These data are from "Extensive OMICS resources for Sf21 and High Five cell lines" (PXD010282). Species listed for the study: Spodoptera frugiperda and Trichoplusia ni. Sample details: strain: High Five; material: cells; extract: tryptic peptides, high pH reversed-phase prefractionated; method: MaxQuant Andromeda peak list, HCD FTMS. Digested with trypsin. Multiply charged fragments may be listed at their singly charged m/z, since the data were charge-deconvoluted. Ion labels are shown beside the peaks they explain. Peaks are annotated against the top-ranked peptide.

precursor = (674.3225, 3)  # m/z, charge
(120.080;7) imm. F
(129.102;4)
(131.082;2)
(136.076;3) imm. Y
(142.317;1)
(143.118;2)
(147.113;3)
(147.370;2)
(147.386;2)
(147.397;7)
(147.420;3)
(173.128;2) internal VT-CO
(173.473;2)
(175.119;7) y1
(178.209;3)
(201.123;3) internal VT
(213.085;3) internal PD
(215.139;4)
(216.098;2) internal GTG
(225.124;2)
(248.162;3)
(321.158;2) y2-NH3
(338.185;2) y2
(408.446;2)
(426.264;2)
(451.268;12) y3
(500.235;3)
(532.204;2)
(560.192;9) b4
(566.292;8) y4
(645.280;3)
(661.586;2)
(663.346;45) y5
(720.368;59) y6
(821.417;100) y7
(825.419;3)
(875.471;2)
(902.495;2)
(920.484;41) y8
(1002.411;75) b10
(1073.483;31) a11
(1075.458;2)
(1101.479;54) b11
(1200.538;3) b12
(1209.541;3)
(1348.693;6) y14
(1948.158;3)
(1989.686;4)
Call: FC[+57.0215]DHIGTGGGVVTGPDLYR
Estimated probability: 0.99
Modifications: carbamidomethylation on C2 | Share of listed intensity explained: 86% | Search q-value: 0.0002 | Measured neutral mass: 2019.946 Da | Order not fixed by the main ion series: F1-H4, G6-G10